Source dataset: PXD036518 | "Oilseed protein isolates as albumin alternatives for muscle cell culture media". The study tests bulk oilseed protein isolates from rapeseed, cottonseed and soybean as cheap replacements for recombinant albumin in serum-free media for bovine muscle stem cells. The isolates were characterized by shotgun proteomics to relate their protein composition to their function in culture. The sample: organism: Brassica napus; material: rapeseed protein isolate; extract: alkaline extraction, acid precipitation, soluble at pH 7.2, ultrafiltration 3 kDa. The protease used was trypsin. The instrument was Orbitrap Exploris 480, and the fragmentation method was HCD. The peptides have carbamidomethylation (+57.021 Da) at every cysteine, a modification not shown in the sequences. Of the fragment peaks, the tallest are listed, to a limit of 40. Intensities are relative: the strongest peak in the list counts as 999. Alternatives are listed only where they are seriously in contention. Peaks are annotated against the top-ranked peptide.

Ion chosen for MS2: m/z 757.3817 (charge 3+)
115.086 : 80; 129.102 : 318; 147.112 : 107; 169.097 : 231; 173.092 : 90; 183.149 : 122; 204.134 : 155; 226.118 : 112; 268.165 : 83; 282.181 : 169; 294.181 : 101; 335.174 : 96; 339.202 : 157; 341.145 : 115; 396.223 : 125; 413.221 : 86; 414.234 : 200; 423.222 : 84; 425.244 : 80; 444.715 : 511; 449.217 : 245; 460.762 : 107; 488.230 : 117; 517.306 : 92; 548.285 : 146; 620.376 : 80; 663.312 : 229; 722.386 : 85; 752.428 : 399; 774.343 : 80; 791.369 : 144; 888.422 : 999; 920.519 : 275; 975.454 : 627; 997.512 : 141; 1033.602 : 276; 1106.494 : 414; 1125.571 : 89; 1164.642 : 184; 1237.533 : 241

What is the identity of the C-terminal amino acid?
Lysine, written K.

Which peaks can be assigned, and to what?
- 147.112: y1
- 204.134: y2
- 335.174: y3
- 449.217: y4
- 548.285: y5
- 663.312: y6
- 791.369: y7
- 888.422: y8
- 444.715: y8²⁺
- 975.454: y9
- 488.230: y9²⁺
- 1106.494: y10
- 1237.533: y11
- 414.234: b4
- 752.428: b8
- 425.244: b9²⁺
- 920.519: b10
- 460.762: b10²⁺
- 1033.602: b11
- 517.306: b11²⁺
- 1164.642: b12
- 129.102: y1-H2O
- 774.343: y7-NH3
- 396.223: b4-H2O
- 169.097: int(AP)
- 226.118: int(PQ)
- 268.165: int(PLG)
- 282.181: int(PAL)
- 339.202: int(PLGA)
- 341.145: int(PQD)
- 413.221: int(PALM)

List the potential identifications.
GDKLPLGAPALMMSPQDVNMGK
Confidence in the match: 0.99
Other possibilities: none in contention
Another precursor seems to contribute: ATSQQFQWIEFK/2 at m/z 756.88, with b2 173.092, y2 294.181, y3 423.222, y5 722.386, y7 997.512, y8 1125.571